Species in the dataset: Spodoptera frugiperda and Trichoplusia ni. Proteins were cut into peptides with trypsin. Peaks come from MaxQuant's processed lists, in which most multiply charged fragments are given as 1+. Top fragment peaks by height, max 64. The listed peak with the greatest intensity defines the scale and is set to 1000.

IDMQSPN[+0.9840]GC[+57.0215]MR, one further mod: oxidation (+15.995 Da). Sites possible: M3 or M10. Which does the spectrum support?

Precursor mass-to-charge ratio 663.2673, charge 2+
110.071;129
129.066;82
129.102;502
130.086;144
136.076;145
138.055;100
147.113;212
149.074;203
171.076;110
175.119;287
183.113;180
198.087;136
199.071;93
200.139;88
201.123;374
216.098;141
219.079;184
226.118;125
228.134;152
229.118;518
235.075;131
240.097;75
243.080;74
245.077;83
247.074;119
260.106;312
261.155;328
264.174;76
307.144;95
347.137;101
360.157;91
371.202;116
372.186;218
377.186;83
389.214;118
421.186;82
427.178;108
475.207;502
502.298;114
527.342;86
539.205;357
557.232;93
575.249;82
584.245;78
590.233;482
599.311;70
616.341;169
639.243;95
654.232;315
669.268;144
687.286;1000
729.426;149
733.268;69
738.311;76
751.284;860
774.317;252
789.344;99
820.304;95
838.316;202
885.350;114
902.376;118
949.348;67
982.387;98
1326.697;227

Localized to M10: IDMQSPN[+0.9840]GC[+57.0215]M[+15.9949]R. The signal assigned to y4 at 539.205, y5 at 654.232 and y6 at 751.284 is compatible with M10 and not with M3.

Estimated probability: 99%
Assignments:
175.119	y1
539.205	y4
654.232	y5
751.284	y6
838.316	y7
229.118	b2
360.157	b3
575.249	b5
475.207	y4-CH4SO
590.233	y5-CH4SO
687.286	y6-CH4SO
774.317	y7-CH4SO
820.304	y7-H2O
902.376	y8-CH4SO
949.348	y8-NH3
557.232	b5-H2O
201.123	a2
347.137	int(MQS)